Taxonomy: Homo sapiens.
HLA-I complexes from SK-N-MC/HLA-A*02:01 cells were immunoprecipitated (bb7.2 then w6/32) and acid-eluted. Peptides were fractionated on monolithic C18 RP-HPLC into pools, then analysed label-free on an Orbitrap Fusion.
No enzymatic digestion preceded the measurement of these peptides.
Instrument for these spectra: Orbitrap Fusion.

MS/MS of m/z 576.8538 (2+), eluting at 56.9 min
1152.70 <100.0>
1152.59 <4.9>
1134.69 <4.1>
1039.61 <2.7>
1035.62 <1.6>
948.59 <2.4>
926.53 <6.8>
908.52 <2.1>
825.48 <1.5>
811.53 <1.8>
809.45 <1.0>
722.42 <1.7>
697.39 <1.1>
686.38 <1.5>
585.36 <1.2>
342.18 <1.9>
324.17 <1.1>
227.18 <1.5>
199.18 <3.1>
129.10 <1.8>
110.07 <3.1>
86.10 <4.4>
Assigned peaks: y(3) (342.18); y(6) (697.39); y(7) (825.48); y(8) (926.53); y(9) (1039.61); b(2) (227.18); b(5) (585.36); b(7) (811.53); b(8) (948.59); b(9) (1035.62); y(3)-H2O (324.17); y(8)-H2O (908.52); a(2) (199.18); precursor (1152.70); L/I immonium (86.10); H immonium (110.07)
Proposed peptide: ILTKELLHSV
Confidence: 0.99
Other contenders: nothing close
PTMs: none
Theoretical neutral mass: 1151.6914 Da
Precursor mass error: +1.4 ppm
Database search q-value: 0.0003
Protein: Phosphatidylinositol-3,5-bisphosphate 3-phosphatase MTMR6 (MTMR6, Q9Y217)
Position in protein: 548-557
Species: Homo sapiens
Precursor neutral mass: 1151.693 Da
Order taken from the database: none